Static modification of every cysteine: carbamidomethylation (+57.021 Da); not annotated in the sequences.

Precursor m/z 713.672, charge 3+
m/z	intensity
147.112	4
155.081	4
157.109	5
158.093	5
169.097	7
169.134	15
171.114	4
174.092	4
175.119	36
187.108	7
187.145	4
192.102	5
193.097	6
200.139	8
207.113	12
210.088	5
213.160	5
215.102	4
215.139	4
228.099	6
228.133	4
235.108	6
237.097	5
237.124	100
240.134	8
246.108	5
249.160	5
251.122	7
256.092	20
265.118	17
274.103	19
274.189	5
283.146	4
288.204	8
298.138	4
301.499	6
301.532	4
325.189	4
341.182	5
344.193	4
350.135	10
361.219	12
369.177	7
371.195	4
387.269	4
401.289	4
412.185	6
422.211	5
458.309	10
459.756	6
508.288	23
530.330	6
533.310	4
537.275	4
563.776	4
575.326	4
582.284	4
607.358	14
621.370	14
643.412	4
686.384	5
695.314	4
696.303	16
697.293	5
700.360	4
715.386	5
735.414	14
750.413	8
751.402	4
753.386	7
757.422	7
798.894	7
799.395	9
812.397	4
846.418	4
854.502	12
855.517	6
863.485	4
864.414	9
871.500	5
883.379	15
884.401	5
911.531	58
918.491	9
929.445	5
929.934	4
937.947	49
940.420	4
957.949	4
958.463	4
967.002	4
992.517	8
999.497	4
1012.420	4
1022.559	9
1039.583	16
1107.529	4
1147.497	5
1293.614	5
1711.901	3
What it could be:
1. TYFMFRGEN(+0.98)EQQVFSVR (prob. 0.98)
Formula: C96H139N25O29S; Monoisotopic mass: 2137.9891 Da; Cleavages seen: 12 of 16; From protein: YbjN domain-containing protein (OGH68_19580, A0ABY6I9Q7); Position in protein: 62-78; Taxon: Streptomyces peucetius; Neutral mass: 2137.994 Da
Peak labels:
157.109 → y1-18
158.093 → y1-17
175.119 → y1
237.124 → a2
265.118 → b2
274.189 → y2
344.193 → y3-17
361.219 → y3
412.185 → b3
508.288 → y4
582.284 → FMFR internal
607.358 → y5
735.414 → y6
798.894 → y13^2
799.395 → y13^2 13C
863.485 → y7
864.414 → y14^2
929.445 → y15-17^2
937.947 → y15^2
992.517 → y8
1147.497 → b9
1293.614 → y11

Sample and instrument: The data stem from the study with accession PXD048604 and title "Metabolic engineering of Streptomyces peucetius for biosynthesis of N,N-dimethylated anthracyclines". Organism: Streptomyces peucetius subsp. caesius. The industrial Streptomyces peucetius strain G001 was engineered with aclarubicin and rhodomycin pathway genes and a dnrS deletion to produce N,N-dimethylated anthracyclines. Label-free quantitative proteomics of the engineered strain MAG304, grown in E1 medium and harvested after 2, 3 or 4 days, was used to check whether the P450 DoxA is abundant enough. Proteins were subjected to digestion with trypsin. The instrument was Q Exactive HF, and the fragmentation method was HCD.